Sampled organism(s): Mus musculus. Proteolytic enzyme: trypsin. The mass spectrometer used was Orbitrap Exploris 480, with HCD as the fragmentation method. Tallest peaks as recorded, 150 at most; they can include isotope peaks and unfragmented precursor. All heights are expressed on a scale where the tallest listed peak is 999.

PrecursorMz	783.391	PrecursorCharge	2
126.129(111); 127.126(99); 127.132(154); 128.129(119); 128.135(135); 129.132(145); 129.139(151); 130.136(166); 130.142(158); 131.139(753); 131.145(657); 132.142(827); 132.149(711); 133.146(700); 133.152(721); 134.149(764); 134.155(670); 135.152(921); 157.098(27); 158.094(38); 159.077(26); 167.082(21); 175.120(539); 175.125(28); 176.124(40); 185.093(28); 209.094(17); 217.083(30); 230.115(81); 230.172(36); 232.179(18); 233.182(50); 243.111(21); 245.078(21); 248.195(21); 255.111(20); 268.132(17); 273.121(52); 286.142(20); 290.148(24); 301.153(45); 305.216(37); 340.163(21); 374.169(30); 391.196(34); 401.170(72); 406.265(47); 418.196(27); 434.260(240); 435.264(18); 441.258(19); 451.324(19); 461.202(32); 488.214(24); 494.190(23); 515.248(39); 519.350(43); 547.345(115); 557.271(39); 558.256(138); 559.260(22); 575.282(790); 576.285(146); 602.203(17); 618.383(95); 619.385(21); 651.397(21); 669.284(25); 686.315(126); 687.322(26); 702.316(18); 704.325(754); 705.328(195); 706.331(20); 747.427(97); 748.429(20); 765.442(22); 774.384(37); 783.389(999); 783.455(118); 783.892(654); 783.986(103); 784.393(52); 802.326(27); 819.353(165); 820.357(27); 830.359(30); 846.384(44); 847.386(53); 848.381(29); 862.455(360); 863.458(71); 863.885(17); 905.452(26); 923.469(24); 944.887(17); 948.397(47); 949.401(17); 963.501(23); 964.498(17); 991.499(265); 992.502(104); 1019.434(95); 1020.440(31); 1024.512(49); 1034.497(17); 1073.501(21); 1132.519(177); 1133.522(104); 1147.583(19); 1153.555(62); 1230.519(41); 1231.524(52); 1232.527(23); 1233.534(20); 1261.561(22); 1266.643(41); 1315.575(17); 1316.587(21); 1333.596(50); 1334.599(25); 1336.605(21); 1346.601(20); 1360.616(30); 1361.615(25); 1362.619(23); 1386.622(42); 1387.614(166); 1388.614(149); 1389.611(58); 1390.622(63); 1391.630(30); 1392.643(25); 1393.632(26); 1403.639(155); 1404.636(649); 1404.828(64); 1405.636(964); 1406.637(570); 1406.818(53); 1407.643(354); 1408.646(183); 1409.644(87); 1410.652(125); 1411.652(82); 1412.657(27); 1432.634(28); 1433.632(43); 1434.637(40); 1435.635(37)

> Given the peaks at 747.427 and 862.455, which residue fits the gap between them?
For a gap of 115.028, the match is aspartate (D), with residue mass 115.027.

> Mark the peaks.
m/z 175.120: y1
m/z 290.148: y2
m/z 391.196: y3
m/z 575.282: y5
m/z 704.325: y6
m/z 819.353: y7
m/z 948.397: y8
m/z 1019.434: y9
m/z 1132.519: y10
m/z 434.260: b1
m/z 547.345: b2
m/z 618.383: b3
m/z 747.427: b4
m/z 862.455: b5
m/z 991.499: b6
m/z 158.094: y1-NH3
m/z 273.121: y2-NH3
m/z 374.169: y3-NH3
m/z 461.202: y4-NH3
m/z 557.271: y5-H2O
m/z 558.256: y5-NH3
m/z 686.315: y6-H2O
m/z 802.326: y7-NH3
m/z 406.265: a1
m/z 519.350: a2
m/z 963.501: a6
m/z 774.384: precursor-H2O++
m/z 783.389: precursor++
m/z 157.098: internal PS-CO
m/z 167.082: internal PS-H2O
m/z 185.093: internal PS
m/z 217.083: internal TD
m/z 245.078: internal ED
m/z 268.132: internal PST-H2O
m/z 286.142: internal PST
m/z 401.170: internal PSTD
m/z 305.216: whole tag
m/z 126.129: reporter
m/z 127.126: reporter
m/z 127.132: reporter
m/z 128.129: reporter
m/z 128.135: reporter
m/z 129.132: reporter
m/z 129.139: reporter
m/z 130.136: reporter
m/z 130.142: reporter
m/z 131.139: reporter
m/z 131.145: reporter
m/z 132.142: reporter
m/z 132.149: reporter
m/z 133.146: reporter
m/z 133.152: reporter
m/z 134.149: reporter
m/z 134.155: reporter
m/z 135.152: reporter
m/z 176.124: y1 iso1
m/z 435.264: b1 iso1
m/z 559.260: y5-NH3 iso1
m/z 576.285: y5 iso1
m/z 619.385: b3 iso1
m/z 687.322: y6-H2O iso1
m/z 705.328: y6 iso1
m/z 706.331: y6 iso2
m/z 748.429: b4 iso1
m/z 783.892: precursor++ iso1
m/z 784.393: precursor++ iso2
m/z 820.357: y7 iso1
m/z 863.458: b5 iso1
m/z 949.401: y8 iso1
m/z 964.498: a6 iso1
m/z 992.502: b6 iso1
m/z 1020.440: y9 iso1
m/z 1133.522: y10 iso1

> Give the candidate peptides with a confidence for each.
#1 [TMTpro]-ELAEDEPSTDR 0.99